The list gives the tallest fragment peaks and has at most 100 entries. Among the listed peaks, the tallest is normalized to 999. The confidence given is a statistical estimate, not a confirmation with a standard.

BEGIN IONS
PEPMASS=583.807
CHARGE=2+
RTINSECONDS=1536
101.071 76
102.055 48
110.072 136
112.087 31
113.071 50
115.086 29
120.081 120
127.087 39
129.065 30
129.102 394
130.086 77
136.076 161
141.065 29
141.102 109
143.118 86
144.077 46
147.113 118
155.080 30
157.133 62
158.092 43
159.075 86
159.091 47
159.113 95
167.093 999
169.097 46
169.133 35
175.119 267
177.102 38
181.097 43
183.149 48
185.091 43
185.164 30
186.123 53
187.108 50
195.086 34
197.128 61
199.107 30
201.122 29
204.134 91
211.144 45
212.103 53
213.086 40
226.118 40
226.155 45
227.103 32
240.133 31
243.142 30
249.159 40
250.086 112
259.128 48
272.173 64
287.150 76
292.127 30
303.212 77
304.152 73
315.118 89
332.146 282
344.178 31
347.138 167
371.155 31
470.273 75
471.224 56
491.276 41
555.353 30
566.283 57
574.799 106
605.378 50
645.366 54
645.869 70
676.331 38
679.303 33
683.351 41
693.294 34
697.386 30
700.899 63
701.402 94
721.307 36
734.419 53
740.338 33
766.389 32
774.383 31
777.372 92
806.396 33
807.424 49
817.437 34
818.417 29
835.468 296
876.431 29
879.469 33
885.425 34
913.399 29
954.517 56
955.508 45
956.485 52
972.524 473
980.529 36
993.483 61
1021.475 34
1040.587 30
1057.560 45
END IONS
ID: [Carbamidomethyl]-HHTEIVFAR (prob. 50%); else H[Carbamidomethyl]HTEIVFAR (prob. 35%)
These differ only in where the modification sits.
Protein's organism: Equus caballus; Measured neutral mass: 1165.599 Da
Fragment assignments for the first candidate: imm E = 102.055 | imm H = 110.072 | imm R-NH3 = 112.087 | imm F = 120.081 | y1-NH3 = 158.092 | a1 = 167.093 | y1 = 175.119 | b1 = 195.086 | a2 = 304.152 | b2 = 332.146 | TEI internal = 344.178 | prec-H2O++ = 574.799 | y5 = 605.378 | y6 = 734.419 | b6 = 774.383 | y7 = 835.468 | y8-H2O = 954.517 | y8 = 972.524

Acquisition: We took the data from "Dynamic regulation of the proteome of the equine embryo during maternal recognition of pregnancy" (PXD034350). The analysed material came from Equus caballus. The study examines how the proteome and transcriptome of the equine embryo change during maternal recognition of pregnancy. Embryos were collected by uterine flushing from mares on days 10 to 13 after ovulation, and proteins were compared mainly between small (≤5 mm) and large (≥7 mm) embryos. The sample: material: embryo (conceptus). The digest was prepared with trypsin. Which instrument and fragmentation? Q Exactive HF and HCD.